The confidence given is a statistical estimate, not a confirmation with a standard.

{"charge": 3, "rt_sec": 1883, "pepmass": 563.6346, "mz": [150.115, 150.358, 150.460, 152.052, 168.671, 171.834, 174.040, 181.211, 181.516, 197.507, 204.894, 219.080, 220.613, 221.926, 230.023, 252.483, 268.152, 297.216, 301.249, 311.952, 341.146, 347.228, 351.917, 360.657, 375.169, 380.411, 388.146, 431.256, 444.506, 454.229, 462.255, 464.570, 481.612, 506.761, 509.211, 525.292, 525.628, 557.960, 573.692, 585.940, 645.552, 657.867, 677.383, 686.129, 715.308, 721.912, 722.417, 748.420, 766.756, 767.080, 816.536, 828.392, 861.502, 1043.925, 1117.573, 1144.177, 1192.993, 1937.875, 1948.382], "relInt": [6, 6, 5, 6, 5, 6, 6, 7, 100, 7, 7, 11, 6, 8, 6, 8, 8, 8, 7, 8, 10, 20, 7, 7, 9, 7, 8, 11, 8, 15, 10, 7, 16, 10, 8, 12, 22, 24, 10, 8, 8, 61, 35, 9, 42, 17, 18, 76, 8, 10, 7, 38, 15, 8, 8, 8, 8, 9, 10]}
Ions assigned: 347.228 [y3+ +SIK], 462.255 [y4+ +D], 677.383 [y6+ +SK], 748.420 [y7+ +A], 861.502 [y8+ +L], 431.256 [y8++], 657.867 [y12++], 721.912 [y13++ +K], 481.612 [y13+++], 525.292 [y14+++ +M], 375.169 [b3+ +DMK], 715.308 [b6+ +PEN], 828.392 [b7+ +L], 506.761 [b9++ +LA], 219.080 [a2+], 557.960 [precursor-NH3+++], 341.146 [int PEN], 454.229 [int PENL], 525.628 [y14+++ iso1], 722.417 [y13++ iso1]
What it could be: {"DMKPENLLASKDSIK": "99%"}
PTMs: none
Elemental formula: C72H125N19O25S
Mass error: +0.3 ppm
Bond coverage: 9 of 14
From protein: non-specific serine/threonine protein kinase (CHLRE_16g661100v5, A0A2K3CTL5)
Residues: 125-139
Measured neutral mass: 1687.882 Da

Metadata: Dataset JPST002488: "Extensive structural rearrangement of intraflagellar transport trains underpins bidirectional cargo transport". The sample was sourced from Chlamydomonas reinhardtii. Conditions of this sample: strain: CC-4422 (dhc1b-3, mt+); genotype: dhc1b-3 temperature-sensitive dynein-2 heavy chain mutant; material: cilia; treatment: 34 °C for 10 hours, in situ DSSO cross-linking; medium: Tris-acetate-phosphate (TAP); extract: DSSO cross-linked peptides, size exclusion chromatography fraction; fraction: SEC C4. For digestion, trypsin was used. For these measurements the instrument was Orbitrap Eclipse.